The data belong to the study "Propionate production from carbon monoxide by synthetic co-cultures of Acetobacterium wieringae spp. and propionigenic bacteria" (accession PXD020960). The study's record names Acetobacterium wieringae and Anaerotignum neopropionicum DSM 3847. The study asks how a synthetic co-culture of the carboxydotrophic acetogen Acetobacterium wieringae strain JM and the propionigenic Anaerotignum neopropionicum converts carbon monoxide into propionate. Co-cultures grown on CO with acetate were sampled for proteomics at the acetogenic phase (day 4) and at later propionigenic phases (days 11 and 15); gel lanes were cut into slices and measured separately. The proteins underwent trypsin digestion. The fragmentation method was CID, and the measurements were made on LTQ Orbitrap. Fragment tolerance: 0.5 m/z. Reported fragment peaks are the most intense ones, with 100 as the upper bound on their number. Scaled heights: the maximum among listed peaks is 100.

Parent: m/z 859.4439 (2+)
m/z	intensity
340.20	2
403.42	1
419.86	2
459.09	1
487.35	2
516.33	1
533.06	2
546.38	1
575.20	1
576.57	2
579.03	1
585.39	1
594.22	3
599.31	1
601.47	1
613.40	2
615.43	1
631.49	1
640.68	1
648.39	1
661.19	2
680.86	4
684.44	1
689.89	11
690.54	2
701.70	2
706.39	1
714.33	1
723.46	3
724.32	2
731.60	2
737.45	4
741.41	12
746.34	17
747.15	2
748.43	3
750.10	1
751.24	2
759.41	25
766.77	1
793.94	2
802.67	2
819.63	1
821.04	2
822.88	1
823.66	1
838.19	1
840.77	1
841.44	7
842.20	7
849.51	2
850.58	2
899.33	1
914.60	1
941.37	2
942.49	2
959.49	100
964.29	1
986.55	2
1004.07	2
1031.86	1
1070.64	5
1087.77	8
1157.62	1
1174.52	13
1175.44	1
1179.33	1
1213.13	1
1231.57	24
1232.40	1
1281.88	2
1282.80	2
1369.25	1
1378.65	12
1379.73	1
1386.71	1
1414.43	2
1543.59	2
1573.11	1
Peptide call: LLLFGSQPNSDELER (confident, 99%)
Mods: none; Elemental formula: C75H120N20O26; Theoretical neutral mass: 1716.8683 Da; Precursor mass error: +2.9 ppm; Intensity explained: 68%; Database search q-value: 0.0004; Specificity: one end was not made by the enzyme; Order not fixed by the main ion series: S6-Q7, P8-N9, S10-R15
Ions assigned:
487.35: b4
680.86: y12-18^2+
689.89: y12^2+
731.60: a7
737.45: y13-18^2+
741.41: b7-18
746.34: y13^2+
748.43: y6
759.41: b7
850.58: precursor-18^2+
959.49: y8
1070.64: y9-17
1174.52: y10
1175.44: y10 isotope
1231.57: y11
1232.40: y11 isotope
1378.65: y12
1379.73: y12 isotope